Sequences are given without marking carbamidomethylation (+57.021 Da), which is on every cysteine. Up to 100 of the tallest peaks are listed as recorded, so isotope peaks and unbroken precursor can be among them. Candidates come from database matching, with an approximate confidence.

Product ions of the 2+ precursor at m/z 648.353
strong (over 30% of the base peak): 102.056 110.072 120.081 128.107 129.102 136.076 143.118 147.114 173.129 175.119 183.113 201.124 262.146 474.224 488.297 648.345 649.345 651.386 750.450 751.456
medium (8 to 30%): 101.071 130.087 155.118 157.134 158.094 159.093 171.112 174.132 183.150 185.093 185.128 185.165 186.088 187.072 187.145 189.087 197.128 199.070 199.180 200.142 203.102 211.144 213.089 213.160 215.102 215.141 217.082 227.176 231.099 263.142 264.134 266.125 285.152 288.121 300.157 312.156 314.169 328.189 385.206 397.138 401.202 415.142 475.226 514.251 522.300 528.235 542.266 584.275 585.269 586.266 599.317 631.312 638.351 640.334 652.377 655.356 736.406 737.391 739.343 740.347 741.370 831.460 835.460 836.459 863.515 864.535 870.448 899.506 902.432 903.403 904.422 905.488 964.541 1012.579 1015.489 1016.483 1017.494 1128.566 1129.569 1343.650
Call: ESDTIVYLLSR, very high, 99%
Modifications: none; Cleavages seen: 5 of 10; Protein: WD repeat-containing protein 72 (WDR72, Q3MJ13); Organism: Homo sapiens
Labelled peaks:
mz,ion
102.056,a1
136.076,imm(Y)
158.094,y1-NH3
175.119,y1
189.087,a2
199.070,b2-H2O
217.082,b2
262.146,y2
415.142,b4-H2O
528.235,b5-H2O
648.345,precursor++
651.386,y5
750.450,y6
751.456,y6 iso1

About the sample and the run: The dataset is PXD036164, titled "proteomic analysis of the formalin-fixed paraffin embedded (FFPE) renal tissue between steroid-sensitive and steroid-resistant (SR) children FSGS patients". Organism of origin: Homo sapiens. Recorded for this sample: material: kidney biopsy, formalin-fixed paraffin-embedded; clinical group: focal segmental glomerulosclerosis (children). For digestion, trypsin was used. The peptide ions were fragmented by HCD; the mass spectrometer was Q Exactive HF.